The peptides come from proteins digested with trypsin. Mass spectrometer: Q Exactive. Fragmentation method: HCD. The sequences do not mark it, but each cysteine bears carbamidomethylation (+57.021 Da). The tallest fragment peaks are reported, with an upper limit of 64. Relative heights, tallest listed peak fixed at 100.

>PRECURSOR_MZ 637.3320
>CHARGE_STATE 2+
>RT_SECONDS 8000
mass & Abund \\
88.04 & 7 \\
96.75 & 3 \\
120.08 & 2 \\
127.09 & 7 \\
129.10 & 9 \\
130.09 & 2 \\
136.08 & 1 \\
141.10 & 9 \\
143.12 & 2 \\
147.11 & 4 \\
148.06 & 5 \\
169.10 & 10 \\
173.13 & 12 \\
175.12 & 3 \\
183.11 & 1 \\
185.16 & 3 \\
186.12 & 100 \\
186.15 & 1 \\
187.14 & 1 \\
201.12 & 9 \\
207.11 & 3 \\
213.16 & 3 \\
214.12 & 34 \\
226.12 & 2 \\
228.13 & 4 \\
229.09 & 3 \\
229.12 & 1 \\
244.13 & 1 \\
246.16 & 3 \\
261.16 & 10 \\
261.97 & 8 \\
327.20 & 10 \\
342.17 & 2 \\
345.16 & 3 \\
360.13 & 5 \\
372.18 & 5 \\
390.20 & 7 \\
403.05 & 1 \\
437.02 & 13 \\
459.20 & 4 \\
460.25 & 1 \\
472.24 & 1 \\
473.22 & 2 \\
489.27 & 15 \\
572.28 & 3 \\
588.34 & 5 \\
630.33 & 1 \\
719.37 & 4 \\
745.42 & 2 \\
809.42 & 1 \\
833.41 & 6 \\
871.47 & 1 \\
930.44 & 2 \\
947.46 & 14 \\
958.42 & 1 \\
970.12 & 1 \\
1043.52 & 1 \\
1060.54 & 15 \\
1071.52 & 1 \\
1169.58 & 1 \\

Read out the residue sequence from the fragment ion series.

The precursor m/z of 637.3320 at charge 2+ translates to a neutral mass of 1272.649 Da.

y series, C-terminal end first, starting from the mass of water plus a proton (19.018):
y1 147.11: +128.09 = K
y2 261.16: +114.05 = N
y3 390.20: +129.04 = E
y4 489.27: +99.07 = V
y5 588.34: +99.07 = V
y6 719.37: +131.03 = M
y7 833.41: +114.04 = N
y8 947.46: +114.05 = N
y9 1060.54: +113.08 = L/I
Mass difference, last y ion to MH+: 213.12 = tentatively G + R, or N + V, order unknown

b ions read from the N-terminal end; the starting point is a proton (1.007):
b2 214.12: +213.11 = tentatively G + R, or N + V, order unknown
b3 327.20: +113.08 = L/I

From these steps alone: <gap 213.11>LNNMVVENK. Mass does not tell L from I, so L stands for either.

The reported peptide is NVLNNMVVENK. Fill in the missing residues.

213.11 = NV (calculated 213.111)
Total: 1272.650 Da calculated, 1272.649 Da from the precursor.

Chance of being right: 0.99
Peak labels: 129.10 -> y1-H2O, 130.09 -> y1-NH3, 147.11 -> y1, 185.16 -> VL-CO internal, 186.12 -> a2, 201.12 -> VE-CO internal, 213.16 -> VL internal, 214.12 -> b2, 228.13 -> LN internal, 229.09 -> NN internal, 229.12 -> VE internal, 244.13 -> y2-NH3, 261.16 -> y2, 327.20 -> b3, 342.17 -> LNN internal, 345.16 -> NMV internal, 360.13 -> NNM internal, 372.18 -> y3-H2O, 390.20 -> y3, 459.20 -> NNMV internal, 472.24 -> y4-NH3, 489.27 -> y4, 588.34 -> y5, 719.37 -> y6, 833.41 -> y7, 930.44 -> y8-NH3, 947.46 -> y8, 1043.52 -> y9-NH3, 1060.54 -> y9